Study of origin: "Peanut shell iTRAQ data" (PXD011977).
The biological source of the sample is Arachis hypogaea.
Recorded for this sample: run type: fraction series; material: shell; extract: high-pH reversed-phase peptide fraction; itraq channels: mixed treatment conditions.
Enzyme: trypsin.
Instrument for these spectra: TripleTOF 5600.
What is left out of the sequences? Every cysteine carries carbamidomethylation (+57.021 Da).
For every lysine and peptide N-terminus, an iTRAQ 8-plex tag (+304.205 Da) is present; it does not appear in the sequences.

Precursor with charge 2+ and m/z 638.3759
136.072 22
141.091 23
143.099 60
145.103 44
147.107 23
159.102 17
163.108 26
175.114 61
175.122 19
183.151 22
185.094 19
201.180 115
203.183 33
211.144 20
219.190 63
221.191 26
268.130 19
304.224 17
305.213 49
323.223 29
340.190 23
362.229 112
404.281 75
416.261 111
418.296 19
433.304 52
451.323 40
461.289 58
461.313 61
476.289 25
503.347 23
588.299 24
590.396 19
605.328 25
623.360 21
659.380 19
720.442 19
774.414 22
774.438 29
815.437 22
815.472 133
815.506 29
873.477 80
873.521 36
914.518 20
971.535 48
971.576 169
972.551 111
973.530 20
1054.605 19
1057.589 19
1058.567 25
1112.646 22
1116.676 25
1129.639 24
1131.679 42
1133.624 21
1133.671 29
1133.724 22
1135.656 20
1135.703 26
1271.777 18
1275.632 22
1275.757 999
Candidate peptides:
1. GVPIETSLR (90%)
PTMs: only the fixed ones; Error: -10.1 ppm; Share of listed intensity explained: 15%; Residues the ladder does not order: P3-I4, T6-L8
Ion assignments:
136.072 22 ?
141.091 23 ?
143.099 60 ?
145.103 44 ?
147.107 23 ?
159.102 17 ?
163.108 26 ?
175.114 61 ?
175.122 19 y1
183.151 22 ?
185.094 19 ?
201.180 115 ?
203.183 33 ?
211.144 20 ?
219.190 63 ?
221.191 26 ?
268.130 19 ?
304.224 17 ?
305.213 49 intact tag
323.223 29 ?
340.190 23 ?
362.229 112 b1
404.281 75 ?
416.261 111 ?
418.296 19 ?
433.304 52 a2
451.323 40 ?
461.289 58 ?
461.313 61 b2
476.289 25 y4
503.347 23 ?
588.299 24 y5-17
590.396 19 ?
605.328 25 y5
623.360 21 ?
659.380 19 ?
720.442 19 ?
774.414 22 ?
774.438 29 ?
815.437 22 ?
815.472 133 y7
815.506 29 ?
873.477 80 ?
873.521 36 ?
914.518 20 y8
971.535 48 ?
971.576 169 ?
972.551 111 ?
973.530 20 ?
1054.605 19 ?
1057.589 19 ?
1058.567 25 ?
1112.646 22 ?
1116.676 25 ?
1129.639 24 ?
1131.679 42 ?
1133.624 21 ?
1133.671 29 ?
1133.724 22 ?
1135.656 20 ?
1135.703 26 ?
1271.777 18 ?
1275.632 22 ?
1275.757 999 ?